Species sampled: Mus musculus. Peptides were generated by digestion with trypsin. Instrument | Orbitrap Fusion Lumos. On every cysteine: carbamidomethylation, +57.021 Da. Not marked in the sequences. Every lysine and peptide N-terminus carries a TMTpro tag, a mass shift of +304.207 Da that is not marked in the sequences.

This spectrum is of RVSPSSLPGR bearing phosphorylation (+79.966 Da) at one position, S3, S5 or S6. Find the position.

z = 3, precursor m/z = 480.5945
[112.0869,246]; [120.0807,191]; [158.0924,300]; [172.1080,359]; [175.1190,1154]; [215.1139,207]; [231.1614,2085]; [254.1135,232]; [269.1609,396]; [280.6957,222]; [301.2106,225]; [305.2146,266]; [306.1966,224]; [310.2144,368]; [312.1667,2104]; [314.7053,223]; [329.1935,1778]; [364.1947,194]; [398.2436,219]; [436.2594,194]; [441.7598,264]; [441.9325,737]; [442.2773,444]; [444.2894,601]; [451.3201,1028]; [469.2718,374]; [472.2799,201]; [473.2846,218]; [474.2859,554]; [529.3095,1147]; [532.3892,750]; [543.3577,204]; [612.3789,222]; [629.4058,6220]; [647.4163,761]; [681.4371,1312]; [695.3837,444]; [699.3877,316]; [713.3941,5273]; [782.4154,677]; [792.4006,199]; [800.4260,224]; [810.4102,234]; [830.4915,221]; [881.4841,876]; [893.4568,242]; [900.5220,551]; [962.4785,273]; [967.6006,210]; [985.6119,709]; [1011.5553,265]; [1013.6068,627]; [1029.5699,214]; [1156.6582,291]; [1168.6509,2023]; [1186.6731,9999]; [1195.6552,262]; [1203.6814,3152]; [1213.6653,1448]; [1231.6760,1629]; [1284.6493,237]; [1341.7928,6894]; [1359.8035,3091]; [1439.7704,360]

There is a fit between b3++ at 364.1947 and y7 at 713.3941 and S3, and none between b3++ at 364.1947 and y7 at 713.3941 and S5. What is seen for b3++ at 364.1947, y5 at 529.3095 and y7 at 713.3941 fits S3 and does not fit S6. Modified at S3: RVS(ph)PSSLPGR.

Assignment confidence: 98%
What each peak is:
b3-H3PO4	629.4058
y7	713.3941
y3-NH3	312.1667
b1++	231.1614
y3	329.1935
y1	175.1190
y5	529.3095
y9-H3PO4	881.4841
a2	532.3892
y8-H3PO4	782.4154
b7-H3PO4	1013.6068
b6-H3PO4	900.5220
y4	442.2773
y7-H2O	695.3837
prec	1439.7704
a3	699.3877
y1-NH3	158.0924
whole tag	305.2146
Imm-R-NH3	112.0869
b5-H2O	893.4568
b2++	280.6957
y2-NH3	215.1139
b2-NH3	543.3577
b3++	364.1947